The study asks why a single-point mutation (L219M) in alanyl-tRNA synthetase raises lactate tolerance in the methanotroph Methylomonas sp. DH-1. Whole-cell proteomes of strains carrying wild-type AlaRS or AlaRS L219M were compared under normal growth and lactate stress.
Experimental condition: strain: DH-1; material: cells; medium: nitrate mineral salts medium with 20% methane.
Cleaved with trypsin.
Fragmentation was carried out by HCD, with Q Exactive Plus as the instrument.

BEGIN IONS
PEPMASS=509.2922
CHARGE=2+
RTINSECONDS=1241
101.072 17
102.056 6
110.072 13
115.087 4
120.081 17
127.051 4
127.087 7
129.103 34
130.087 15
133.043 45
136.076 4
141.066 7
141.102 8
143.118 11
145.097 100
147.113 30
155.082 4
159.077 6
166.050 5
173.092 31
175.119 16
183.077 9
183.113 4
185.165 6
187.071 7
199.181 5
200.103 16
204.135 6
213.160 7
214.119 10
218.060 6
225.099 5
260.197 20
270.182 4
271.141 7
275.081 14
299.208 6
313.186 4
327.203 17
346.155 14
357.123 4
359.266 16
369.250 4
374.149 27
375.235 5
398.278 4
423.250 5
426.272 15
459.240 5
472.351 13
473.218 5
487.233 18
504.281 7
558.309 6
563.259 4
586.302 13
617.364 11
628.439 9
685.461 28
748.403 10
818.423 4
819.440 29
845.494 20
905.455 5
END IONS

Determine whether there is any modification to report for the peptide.
Yes, it has carbamidomethylation on C3.

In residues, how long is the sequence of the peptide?
Residue count: 10.

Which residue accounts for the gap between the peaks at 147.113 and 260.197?
The observed gap, 113.084, agrees with the residue mass of leucine or isoleucine (L/I), 113.084.

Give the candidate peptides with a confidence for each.
TAC(+57.02)GGVIVIK
How sure: 99%
Alternatives: none in contention

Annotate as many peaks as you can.
y1 +K 147.113
y2 +I 260.197
y3 +V 359.266
y4 +I 472.351
y6 +GV 628.439
y7 +G 685.461
y8 +C(+57.02) 845.494
y8++ 423.250
b2 +TA 173.092
y1-H2O 129.103
y1-NH3 130.087
b2-H2O 155.082
a2 145.097
GGV internal 214.119
GVI internal 270.182
C(+57.02)GG internal 275.081
GGVI internal 327.203
GVIV internal 369.250
C(+57.02)GGV internal 374.149
imm C(cam) 133.043
Probably co-isolated: AQAMIESLR [z=2] - y1 175.119, b2 200.103, b3 271.141, y3 375.235, y4 504.281, y5 617.364, y6 748.403, y7 819.440